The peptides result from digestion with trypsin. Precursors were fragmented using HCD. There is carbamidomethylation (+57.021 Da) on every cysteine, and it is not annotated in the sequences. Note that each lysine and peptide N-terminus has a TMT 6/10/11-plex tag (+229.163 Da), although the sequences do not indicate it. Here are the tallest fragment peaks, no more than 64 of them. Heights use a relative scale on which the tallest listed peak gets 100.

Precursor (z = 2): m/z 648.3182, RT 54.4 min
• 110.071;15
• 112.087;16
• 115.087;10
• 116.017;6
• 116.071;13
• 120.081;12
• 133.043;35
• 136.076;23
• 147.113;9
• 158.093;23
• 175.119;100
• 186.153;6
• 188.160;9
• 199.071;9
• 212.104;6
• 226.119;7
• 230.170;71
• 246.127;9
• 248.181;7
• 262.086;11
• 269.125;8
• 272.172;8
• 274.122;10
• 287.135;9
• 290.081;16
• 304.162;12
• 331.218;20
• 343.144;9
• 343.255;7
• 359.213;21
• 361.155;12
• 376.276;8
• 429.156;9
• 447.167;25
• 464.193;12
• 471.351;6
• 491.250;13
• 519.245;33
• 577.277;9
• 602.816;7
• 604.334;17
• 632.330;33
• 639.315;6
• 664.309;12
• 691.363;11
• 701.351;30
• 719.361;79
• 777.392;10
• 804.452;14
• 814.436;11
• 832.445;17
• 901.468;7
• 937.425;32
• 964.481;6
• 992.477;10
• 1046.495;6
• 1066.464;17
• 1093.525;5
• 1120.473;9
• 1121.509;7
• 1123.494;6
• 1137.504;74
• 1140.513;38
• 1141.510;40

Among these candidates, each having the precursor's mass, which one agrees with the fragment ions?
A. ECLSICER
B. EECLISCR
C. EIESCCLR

A
Matched b and y fragment ions: 14 for A, 4 for B and 4 for C.

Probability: 99%
Assignments: imm. R-NH3 (112.087), imm. C(cam) (133.043), y1-NH3 (158.093), y1 (175.119), cleaved tag (230.170), CL-CO internal (246.127), CE-CO internal (262.086), CL internal (274.122), y2-NH3 (287.135), CE internal (290.081), y2 (304.162), a1 (331.218), CLS-H2O internal (343.144), b1 (359.213), CLS internal (361.155), y3-NH3 (447.167), y3 (464.193), a2 (491.250), b2 (519.245), y4 (577.277), a3 (604.334), b3 (632.330), parent-H2O++ (639.315), y5 (664.309), a4 (691.363), b4-H2O (701.351), b4 (719.361), y6 (777.392), a5 (804.452), b5-H2O (814.436), b5 (832.445), y7 (937.425), a6 (964.481), b6 (992.477), a7 (1093.525), b7 (1121.509)